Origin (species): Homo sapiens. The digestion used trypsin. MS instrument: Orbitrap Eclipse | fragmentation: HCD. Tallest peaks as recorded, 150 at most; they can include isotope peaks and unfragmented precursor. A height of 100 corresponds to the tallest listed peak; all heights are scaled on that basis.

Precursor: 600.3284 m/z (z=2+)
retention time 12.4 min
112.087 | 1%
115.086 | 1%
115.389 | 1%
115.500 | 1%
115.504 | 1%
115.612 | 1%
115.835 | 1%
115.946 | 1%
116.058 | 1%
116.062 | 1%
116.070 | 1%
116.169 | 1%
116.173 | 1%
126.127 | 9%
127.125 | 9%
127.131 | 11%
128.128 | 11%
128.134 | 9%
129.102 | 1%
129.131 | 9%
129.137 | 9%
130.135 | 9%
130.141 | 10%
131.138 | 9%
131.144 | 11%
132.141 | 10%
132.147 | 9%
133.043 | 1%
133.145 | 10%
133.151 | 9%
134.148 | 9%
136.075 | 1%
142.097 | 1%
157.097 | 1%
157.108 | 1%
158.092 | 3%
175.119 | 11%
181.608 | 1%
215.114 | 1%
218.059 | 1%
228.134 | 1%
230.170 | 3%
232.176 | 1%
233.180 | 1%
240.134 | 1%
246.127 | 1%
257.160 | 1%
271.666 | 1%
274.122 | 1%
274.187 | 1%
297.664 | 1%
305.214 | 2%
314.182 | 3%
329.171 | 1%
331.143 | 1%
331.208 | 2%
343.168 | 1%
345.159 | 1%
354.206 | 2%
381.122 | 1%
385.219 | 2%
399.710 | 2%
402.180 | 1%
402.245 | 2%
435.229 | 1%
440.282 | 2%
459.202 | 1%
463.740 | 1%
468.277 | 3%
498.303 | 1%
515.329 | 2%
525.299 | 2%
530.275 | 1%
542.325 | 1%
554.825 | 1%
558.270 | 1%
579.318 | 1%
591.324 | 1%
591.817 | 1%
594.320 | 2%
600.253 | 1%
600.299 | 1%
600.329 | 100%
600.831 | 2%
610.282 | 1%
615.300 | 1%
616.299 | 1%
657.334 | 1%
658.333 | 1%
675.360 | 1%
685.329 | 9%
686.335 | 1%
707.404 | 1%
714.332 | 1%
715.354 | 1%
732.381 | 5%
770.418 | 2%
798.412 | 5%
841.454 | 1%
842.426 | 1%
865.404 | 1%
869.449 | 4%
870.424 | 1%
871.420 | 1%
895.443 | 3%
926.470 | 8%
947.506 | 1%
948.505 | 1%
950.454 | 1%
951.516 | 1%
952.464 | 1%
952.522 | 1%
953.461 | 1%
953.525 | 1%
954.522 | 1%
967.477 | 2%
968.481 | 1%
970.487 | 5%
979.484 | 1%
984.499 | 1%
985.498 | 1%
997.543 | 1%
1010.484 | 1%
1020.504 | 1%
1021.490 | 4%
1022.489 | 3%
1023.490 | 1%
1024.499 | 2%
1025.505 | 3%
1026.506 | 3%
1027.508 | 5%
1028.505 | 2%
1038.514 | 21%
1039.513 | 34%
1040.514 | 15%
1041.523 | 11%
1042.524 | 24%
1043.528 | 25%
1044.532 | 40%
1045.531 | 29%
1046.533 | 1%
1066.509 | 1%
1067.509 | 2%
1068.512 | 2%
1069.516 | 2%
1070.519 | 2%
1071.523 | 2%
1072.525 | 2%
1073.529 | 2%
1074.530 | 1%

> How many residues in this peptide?
Its length is 8 residues.

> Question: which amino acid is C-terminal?
Arginine [R].

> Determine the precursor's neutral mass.
Multiplying (m/z − 1.00728) by 2 gives a neutral mass of 1198.642 Da.

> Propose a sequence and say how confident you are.
(+304.21)-YGC(+57.02)LAGVR
Confidence in the match: almost certain
Not ruled out: none

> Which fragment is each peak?
112.087 → immonium R-NH3
126.127 → reporter ion
127.125 → reporter ion
127.131 → reporter ion
128.128 → reporter ion
128.134 → reporter ion
129.131 → reporter ion
129.137 → reporter ion
130.135 → reporter ion
130.141 → reporter ion
131.138 → reporter ion
131.144 → reporter ion
132.141 → reporter ion
132.147 → reporter ion
133.043 → immonium C(cam)
133.145 → reporter ion
133.151 → reporter ion
134.148 → reporter ion
136.075 → immonium Y
157.108 → y1-H2O+
158.092 → y1-NH3+
175.119 → y1+
228.134 → int. AGV
257.160 → y2-NH3+
274.187 → y2+
305.214 → tag ion
314.182 → y3-NH3+
331.143 → int. GC(+57.02)L
331.208 → y3+
345.159 → int. C(+57.02)LA
385.219 → y4-NH3+
402.180 → int. GC(+57.02)LA
402.245 → y4+
440.282 → a1+
468.277 → b1+
498.303 → y5-NH3+
515.329 → y5+
525.299 → b2+
591.324 → parent-H2O++
591.817 → parent-NH3++
600.329 → parent++
600.831 → parent++ 13C
657.334 → a3+
658.333 → a3+ 13C
675.360 → y6+
685.329 → b3+
686.335 → b3+ 13C
715.354 → y7-NH3+
732.381 → y7+
770.418 → a4+
798.412 → b4+
841.454 → a5+
869.449 → b5+
926.470 → b6+

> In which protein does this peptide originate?
Protein RCC2 (RCC2, Q9P258), residues 142 to 149.